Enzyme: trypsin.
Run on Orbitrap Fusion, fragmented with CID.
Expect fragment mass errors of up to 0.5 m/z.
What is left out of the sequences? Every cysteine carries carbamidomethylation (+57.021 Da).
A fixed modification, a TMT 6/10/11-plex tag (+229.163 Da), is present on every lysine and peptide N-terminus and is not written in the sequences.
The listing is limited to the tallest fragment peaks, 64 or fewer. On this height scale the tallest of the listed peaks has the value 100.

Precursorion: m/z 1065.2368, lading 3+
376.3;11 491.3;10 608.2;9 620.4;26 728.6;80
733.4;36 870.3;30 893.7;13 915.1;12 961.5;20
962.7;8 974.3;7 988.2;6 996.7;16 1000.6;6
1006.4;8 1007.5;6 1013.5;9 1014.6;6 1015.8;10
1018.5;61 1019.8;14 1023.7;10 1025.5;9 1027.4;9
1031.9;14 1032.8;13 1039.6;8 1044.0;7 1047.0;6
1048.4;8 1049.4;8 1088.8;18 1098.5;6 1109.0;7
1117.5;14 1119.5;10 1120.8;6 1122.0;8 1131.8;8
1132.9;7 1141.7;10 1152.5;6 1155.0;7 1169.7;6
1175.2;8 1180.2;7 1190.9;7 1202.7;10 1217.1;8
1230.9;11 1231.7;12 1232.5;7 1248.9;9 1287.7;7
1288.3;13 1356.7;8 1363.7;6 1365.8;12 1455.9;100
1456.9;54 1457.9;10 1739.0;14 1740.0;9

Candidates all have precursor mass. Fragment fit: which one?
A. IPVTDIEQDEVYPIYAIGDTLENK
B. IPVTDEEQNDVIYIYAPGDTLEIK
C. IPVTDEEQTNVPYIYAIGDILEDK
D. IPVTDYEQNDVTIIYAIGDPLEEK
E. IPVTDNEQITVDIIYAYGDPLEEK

C. b and y ions matched in the spectrum: 2 for A, 4 for B, 16 for C, 3 for D and 2 for E.

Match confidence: 0.99
Fragment matches:
376.3,y1 +K
491.3,y2 +D
620.4,y3 +E
733.4,y4 +L
961.5,y6 +DI
1018.5,y7 +G
1131.8,y8 +I
1202.7,y9 +A
1365.8,y10 +Y
1739.0,y13 +PYI
870.3,y13²⁺
1027.4,y16²⁺ +TNV
1013.5,b7
1141.7,b8 +Q
1356.7,b10 +TN
1455.9,b11 +V
728.6,b11²⁺
915.1,b14²⁺ +PYI
996.7,b15²⁺ +Y
1031.9,b16²⁺ +A
1088.8,b17²⁺ +I
1117.5,b18²⁺ +G
1287.7,b21²⁺ +DIL
1000.6,y7-H2O
962.7,y6 isotope
1014.6,b7 isotope
1132.9,y8 isotope
1456.9,b11 isotope
1740.0,y13 isotope